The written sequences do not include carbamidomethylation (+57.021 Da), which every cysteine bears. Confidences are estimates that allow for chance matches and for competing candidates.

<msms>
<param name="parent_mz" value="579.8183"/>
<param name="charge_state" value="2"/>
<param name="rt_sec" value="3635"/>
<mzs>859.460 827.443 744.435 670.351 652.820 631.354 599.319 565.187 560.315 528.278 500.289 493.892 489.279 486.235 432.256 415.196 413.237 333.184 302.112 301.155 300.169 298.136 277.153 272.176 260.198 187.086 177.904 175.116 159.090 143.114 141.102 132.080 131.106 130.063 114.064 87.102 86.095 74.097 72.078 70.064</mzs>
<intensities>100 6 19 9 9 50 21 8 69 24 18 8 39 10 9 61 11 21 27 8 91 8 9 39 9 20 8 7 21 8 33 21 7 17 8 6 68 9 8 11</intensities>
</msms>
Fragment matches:
175.116: y(1) +R
333.184: y(3) +SA
432.256: y(4) +V
489.279: y(5) +G
560.315: y(6) +A
631.354: y(7) +A
744.435: y(8) +L
859.460: y(9) +D
300.169: b(2) +LW
415.196: b(3) +D
528.278: b(4) +L
599.319: b(5) +A
670.351: b(6) +A
272.176: a(2)
500.289: a(4)
302.112: internal-WD
486.235: internal-WDLA
72.078: imm V
86.095: imm L/I
159.090: imm W
First choice: LWDLAAGVSAR
Probability: 99%
Alternative assignments: none close
Precursor error: +2.4 ppm; Intensity explained: 76%; Bond coverage: 8 of 10

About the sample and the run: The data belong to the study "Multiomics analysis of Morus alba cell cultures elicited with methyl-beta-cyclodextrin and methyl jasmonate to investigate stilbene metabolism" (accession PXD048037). The sample derives from Morus alba. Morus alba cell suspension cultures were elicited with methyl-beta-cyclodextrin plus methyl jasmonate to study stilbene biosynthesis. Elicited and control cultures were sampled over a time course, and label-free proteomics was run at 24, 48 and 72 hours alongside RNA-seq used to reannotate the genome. Sample conditions: material: suspension culture cells; extract: total protein, phenol extraction, tryptic digest; time: 24 h. The peptides come from proteins digested with trypsin. The measurements used 6550 iFunnel Q-TOF LC/MS as the mass spectrometer and CID for fragmentation.